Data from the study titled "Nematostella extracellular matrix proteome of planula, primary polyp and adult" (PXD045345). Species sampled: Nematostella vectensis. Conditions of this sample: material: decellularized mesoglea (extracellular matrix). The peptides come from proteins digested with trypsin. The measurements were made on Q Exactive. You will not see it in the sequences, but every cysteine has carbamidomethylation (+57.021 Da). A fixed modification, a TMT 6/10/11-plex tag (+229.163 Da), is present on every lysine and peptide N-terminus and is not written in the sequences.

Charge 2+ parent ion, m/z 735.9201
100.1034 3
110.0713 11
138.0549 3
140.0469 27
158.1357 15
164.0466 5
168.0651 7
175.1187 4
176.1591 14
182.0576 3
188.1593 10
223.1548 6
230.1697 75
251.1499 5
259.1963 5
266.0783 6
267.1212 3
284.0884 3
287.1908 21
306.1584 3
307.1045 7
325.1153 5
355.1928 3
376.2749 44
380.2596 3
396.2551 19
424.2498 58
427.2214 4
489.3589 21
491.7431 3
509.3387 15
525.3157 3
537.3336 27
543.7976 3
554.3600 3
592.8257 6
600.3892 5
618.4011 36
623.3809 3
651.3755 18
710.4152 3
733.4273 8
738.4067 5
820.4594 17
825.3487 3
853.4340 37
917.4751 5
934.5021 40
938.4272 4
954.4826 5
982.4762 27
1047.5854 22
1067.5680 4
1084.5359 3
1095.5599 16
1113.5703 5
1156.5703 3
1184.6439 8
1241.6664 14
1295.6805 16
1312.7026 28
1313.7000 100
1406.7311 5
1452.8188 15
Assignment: GHINSDEIK [0.99]
Mods: only the fixed ones; Elemental formula: C58[13C]8H109N15[15N]2O20; Calculated mass: 1469.8244 Da; Precursor mass error: +0.9 ppm; Intensity explained: 64%; Bonds covered: 8 of 8
Marked peaks: 110.0713 is imm(H), 223.1548 is int(HI-CO), 230.1697 is intact tag, 251.1499 is int(HI), 259.1963 is a1, 287.1908 is b1, 376.2749 is y1, 396.2551 is a2, 424.2498 is b2, 427.2214 is b6^2+, 489.3589 is y2, 491.7431 is b7^2+, 509.3387 is a3, 537.3336 is b3, 592.8257 is y8^2+, 600.3892 is y3-H2O, 618.4011 is y3, 623.3809 is a4, 651.3755 is b4, 710.4152 is a5, 733.4273 is y4, 738.4067 is b5, 820.4594 is y5, 853.4340 is b6, 917.4751 is y6-NH3, 934.5021 is y6, 954.4826 is a7, 982.4762 is b7, 1047.5854 is y7, 1067.5680 is a8, 1095.5599 is b8, 1184.6439 is y8